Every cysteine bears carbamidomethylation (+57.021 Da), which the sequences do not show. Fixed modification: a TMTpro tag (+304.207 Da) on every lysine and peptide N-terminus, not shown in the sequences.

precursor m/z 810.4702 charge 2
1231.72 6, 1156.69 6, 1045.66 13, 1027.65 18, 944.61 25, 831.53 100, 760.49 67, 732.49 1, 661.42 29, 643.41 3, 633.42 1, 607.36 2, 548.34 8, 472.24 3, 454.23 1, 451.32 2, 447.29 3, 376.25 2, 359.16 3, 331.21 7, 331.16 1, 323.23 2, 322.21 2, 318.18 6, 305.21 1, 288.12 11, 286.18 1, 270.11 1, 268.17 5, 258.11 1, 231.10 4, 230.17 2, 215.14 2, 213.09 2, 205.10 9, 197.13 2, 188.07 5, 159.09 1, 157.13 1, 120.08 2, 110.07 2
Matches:
#1 AATIVAITEGALW (confidence 99%)
PTMs: only the fixed ones
Formula: C69[13C]7H123N15[15N]2O21
Calculated mass: 1618.9255 Da
Explained intensity: 91%
Bonds covered: 11 of 12
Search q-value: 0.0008
Source protein: cAMP-dependent protein kinase type II-alpha regulatory subunit (PRKAR2A, A0A9F2R5D9)
Precursor neutral mass: 1618.926 Da
Specificity: one end was not made by the enzyme
Residues the ladder does not order: E9-G10
Peak identities:
205.10 → y(1)+ +W
318.18 → y(2)+ +L
376.25 → b(1)+ +A
447.29 → b(2)+ +A
548.34 → b(3)+ +T
661.42 → b(4)+ +I
760.49 → b(5)+ +V
831.53 → b(6)+ +A
944.61 → b(7)+ +I
1045.66 → b(8)+ +T
1231.72 → b(10)+ +EG
643.41 → b(4)-H2O+
1027.65 → b(8)-H2O+
1156.69 → b(9)-H2O+
633.42 → a(4)+
732.49 → a(5)+
197.13 → TI-H2O internal
213.09 → TE-H2O internal
215.14 → TI internal
231.10 → TE internal
258.11 → EGA internal
268.17 → ATI-H2O internal
270.11 → TEG-H2O internal
286.18 → ATI internal
288.12 → TEG internal
359.16 → TEGA internal
159.09 → immonium W
305.21 → tag ion

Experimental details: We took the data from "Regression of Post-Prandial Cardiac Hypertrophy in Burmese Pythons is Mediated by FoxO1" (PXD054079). Sample: Python bivittatus. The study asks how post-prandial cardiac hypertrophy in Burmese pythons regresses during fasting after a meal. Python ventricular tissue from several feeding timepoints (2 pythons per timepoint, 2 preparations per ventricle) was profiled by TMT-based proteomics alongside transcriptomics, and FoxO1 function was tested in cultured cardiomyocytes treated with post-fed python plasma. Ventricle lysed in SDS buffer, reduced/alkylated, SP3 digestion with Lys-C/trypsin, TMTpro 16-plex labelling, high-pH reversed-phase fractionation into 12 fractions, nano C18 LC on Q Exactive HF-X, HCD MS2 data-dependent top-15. Experimental condition: material: heart ventricle tissue; mixed: pooled feeding timepoints (TMT multiplex). The enzyme used for digestion was trypsin. Which instrument? Q Exactive HF-X. Charge deconvolution was applied to those fragments whose charge was readable.